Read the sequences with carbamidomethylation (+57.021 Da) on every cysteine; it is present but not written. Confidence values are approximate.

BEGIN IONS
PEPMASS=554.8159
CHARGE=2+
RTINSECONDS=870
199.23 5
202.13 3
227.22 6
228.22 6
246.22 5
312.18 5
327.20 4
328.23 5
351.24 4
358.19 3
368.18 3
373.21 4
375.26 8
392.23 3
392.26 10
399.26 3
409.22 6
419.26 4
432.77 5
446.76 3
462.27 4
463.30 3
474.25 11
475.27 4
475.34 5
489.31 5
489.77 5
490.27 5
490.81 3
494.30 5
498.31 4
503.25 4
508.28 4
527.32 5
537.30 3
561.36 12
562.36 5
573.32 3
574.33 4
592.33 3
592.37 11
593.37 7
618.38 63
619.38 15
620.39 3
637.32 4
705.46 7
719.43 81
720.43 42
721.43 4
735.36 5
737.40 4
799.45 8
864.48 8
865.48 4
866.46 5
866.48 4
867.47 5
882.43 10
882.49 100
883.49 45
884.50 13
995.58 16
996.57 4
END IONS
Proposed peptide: LLYTGSVEVK (0.99)
Chemical formula: C51H85N11O16; Error: -0.3 ppm; Intensity explained: 67%; Cleavages seen: 8 of 9; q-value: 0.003; Source protein: Importin subunit alpha (SRP1, Q02821); Location: 181-190; Protein's organism: Saccharomyces cerevisiae; Neutral mass: 1107.617 Da; Stretches of unproven order: V9-K10
Annotated peaks:
199.23 → a2
227.22 → b2
228.22 → y2-H2O
246.22 → y2
358.19 → y3-NH3
375.26 → y3
474.25 → y4
475.27 → y4 iso1
498.31 → y9++
561.36 → y5
562.36 → y5 iso1
618.38 → y6
619.38 → y6 iso1
719.43 → y7
720.43 → y7 iso1
864.48 → y8-H2O
882.49 → y8
883.49 → y8 iso1
995.58 → y9
996.57 → y9 iso1

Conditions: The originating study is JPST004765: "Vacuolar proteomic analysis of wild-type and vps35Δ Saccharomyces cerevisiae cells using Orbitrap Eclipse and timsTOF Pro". The sample under study is from Saccharomyces cerevisiae. Experimental condition: strain: BY4741; material: isolated vacuoles; genotype: vps35 deletion; time: stationary phase. Digest: trypsin. MS2 resolution: low (0.5 m/z tolerance).